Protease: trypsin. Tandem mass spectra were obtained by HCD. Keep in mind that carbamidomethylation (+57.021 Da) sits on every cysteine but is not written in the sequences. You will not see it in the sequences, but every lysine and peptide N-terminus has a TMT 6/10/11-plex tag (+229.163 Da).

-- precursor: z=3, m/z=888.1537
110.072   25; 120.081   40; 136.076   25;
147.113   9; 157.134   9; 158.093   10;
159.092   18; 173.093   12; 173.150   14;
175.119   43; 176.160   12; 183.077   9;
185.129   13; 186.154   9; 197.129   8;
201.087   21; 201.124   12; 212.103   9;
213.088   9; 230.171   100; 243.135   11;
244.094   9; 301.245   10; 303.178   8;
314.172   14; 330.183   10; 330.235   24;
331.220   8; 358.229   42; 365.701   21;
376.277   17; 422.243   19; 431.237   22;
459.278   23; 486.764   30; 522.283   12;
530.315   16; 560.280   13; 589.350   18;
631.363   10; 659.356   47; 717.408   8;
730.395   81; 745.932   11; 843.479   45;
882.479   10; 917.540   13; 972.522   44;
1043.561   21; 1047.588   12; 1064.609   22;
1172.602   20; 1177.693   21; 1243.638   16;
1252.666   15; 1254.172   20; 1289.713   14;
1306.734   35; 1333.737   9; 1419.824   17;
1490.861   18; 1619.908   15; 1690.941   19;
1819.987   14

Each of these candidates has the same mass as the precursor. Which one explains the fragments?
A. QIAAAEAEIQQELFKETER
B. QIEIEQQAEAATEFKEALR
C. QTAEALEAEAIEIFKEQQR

QTAEALEAEAIEIFKEQQR, option C. In terms of matched b and y ions, the counts are 2 for A, 2 for B and 25 for C.

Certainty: almost certain
Ions assigned: 120.081 = immonium F | 157.134 = int AL-CO | 158.093 = y1-NH3 | 173.093 = int TA | 175.119 = y1 | 183.077 = int AE-H2O | 185.129 = int AL | 201.087 = int AE | 230.171 = whole tag | 243.135 = int LE | 303.178 = y2 | 314.172 = int EAL | 330.235 = a1 | 358.229 = b1 | 431.237 = y3 | 459.278 = b2 | 530.315 = b3 | 560.280 = y4 | 589.350 = y7 2+ | 631.363 = a4 | 659.356 = b4 | 730.395 = b5 | 745.932 = y10 2+ | 843.479 = b6 | 882.479 = precursor-NH3 3+ | 917.540 = y5 | 972.522 = b7 | 1043.561 = b8 | 1047.588 = y6-NH3 | 1064.609 = y6 | 1172.602 = b9 | 1177.693 = y7 | 1243.638 = b10 | 1289.713 = y8-NH3 | 1306.734 = y8 | 1419.824 = y9 | 1490.861 = y10 | 1619.908 = y11 | 1690.941 = y12 | 1819.987 = y13